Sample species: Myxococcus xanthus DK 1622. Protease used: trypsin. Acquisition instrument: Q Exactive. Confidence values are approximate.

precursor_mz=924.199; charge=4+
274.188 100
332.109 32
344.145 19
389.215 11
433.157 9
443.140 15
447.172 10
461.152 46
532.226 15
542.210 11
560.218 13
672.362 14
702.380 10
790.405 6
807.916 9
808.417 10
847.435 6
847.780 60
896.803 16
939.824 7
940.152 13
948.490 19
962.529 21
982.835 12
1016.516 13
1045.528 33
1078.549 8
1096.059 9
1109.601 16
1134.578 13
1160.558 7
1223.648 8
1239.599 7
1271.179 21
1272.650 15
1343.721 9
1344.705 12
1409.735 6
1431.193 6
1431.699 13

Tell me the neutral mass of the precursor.
(m/z − 1.00728) × 4 = 3692.767 Da.

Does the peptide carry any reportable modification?
No modification to report.

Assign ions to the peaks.
y2 +VR 274.188, y3 +D 389.215, y6 +VVD 702.380, y8 +LF 962.529, y9 +F 1109.601, y11 +PH 1343.721, y11²⁺ 672.362, y14²⁺ +PSS 807.916, y17²⁺ +PPS 948.490, y20²⁺ +PPT 1096.059, y23²⁺ +PPR 1271.179, y23³⁺ 847.780, y24²⁺ +F 1344.705, y24³⁺ 896.803, y25³⁺ +E 939.824, y26³⁺ +E 982.835, y27³⁺ +T 1016.516, y28³⁺ +S 1045.528, y29³⁺ +V 1078.549, b3 +SED 332.109, b4 +E 461.152, b5 +V 560.218, b4-H2O 443.140, b5-H2O 542.210, a4 433.157, a5 532.226, internal DEV 344.145, internal STEE 447.172, y14²⁺+i 808.417, y25³⁺+i 940.152

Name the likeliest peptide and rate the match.
SEDEVSTEEFPPRPPTPPSPSSPHFLFVVDDVR (0.99)

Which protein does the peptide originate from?
Serine/threonine protein kinase (MXAN_1892, Q1DB36), residues 5 to 37.